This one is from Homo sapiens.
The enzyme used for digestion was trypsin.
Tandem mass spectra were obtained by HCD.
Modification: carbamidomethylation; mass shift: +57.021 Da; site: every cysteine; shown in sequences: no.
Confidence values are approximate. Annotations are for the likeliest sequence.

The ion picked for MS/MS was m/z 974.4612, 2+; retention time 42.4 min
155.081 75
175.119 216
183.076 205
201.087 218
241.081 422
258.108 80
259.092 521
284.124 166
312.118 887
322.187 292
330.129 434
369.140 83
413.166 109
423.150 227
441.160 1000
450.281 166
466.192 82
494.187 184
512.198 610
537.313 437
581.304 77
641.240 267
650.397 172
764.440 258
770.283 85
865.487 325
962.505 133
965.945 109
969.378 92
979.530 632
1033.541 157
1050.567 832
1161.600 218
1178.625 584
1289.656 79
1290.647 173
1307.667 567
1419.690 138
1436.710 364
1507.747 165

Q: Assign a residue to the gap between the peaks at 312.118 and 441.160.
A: The gap is 129.042, which matches glutamate (E), residue mass 129.043.

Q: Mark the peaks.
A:
175.119: y1
322.187: y2
450.281: y3
537.313: y4
650.397: y5
764.440: y6
865.487: y7
979.530: y8
1050.567: y9
1178.625: y10
1307.667: y11
1436.710: y12
1507.747: y13
183.076: b2
312.118: b3
441.160: b4
512.198: b5
641.240: b6
770.283: b7
969.378: b9
962.505: y8-NH3
1033.541: y9-NH3
1161.600: y10-NH3
581.304: y10-NH3++
1289.656: y11-H2O
1290.647: y11-NH3
1419.690: y12-NH3
423.150: b4-H2O
494.187: b5-H2O
155.081: a2
284.124: a3
413.166: a4
965.945: p-NH3++
201.087: AE internal
241.081: EE-H2O internal
258.108: EQ internal
259.092: EE internal
330.129: AEE internal

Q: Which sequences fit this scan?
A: [-17.0265]-QAEEAEEQANTNLSKFR (0.99)

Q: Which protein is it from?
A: Myosin-6 (MYH6, P13533), residues 1883 to 1899 (other genes whose proteins hold it: 1).